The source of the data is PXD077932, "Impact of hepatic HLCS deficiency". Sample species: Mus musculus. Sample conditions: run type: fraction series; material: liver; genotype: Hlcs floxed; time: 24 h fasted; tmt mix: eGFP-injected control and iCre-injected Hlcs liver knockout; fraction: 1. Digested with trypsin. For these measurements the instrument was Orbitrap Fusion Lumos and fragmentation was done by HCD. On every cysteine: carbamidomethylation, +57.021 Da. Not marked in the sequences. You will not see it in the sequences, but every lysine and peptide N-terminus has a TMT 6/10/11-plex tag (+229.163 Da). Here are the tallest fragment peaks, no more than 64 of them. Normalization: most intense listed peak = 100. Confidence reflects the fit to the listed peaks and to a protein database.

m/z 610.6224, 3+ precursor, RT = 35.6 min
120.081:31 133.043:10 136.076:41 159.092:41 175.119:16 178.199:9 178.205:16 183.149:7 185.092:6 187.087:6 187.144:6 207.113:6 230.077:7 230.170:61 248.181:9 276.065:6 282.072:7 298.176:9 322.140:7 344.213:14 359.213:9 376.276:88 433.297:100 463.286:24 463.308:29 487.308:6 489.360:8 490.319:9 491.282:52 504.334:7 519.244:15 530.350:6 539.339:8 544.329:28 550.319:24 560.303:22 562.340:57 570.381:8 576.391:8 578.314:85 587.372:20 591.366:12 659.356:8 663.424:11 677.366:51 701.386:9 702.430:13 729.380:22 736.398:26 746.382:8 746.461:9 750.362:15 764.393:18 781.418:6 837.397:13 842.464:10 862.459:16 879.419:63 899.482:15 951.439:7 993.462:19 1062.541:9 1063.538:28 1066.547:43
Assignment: GGFSWDNCDEGK
Chance of being right: 0.99
Competing matches: none close
Molecular formula: C73[13C]8H118N18[15N]2O26S
Theoretical neutral mass: 1828.8456 Da
Precursor error: -0.1 ppm
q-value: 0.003
Source protein: Ganglioside GM2 activator (Gm2a, Q60648)
Species: Mus musculus
Interpreted peaks:
120.081 31 Imm-F
133.043 10 Imm-C(cam)
136.076 41 ?
159.092 41 Imm-W
175.119 16 ?
178.199 9 ?
178.205 16 ?
183.149 7 ?
185.092 6 ?
187.087 6 ?
187.144 6 ?
207.113 6 ?
230.077 7 DN internal
230.170 61 cleaved tag
248.181 9 ?
276.065 6 CD internal
282.072 7 ?
298.176 9 ?
322.140 7 ?
344.213 14 b2
359.213 9 ?
376.276 88 y1
433.297 100 y2
463.286 24 a3
463.308 29 ?
487.308 6 ?
489.360 8 ?
490.319 9 ?
491.282 52 b3
504.334 7 ?
519.244 15 ?
530.350 6 ?
539.339 8 ?
544.329 28 y3-H2O
550.319 24 a4
560.303 22 b4-H2O
562.340 57 y3
570.381 8 ?
576.391 8 ?
578.314 85 b4
587.372 20 ?
591.366 12 ?
659.356 8 y4-H2O
663.424 11 ?
677.366 51 y4
701.386 9 ?
702.430 13 ?
729.380 22 ?
736.398 26 a5
746.382 8 b5-H2O
746.461 9 ?
750.362 15 ?
764.393 18 b5
781.418 6 ?
837.397 13 y5
842.464 10 ?
862.459 16 ?
879.419 63 b6
899.482 15 ?
951.439 7 y6
993.462 19 b7
1062.541 9 ?
1063.538 28 ?
1066.547 43 ?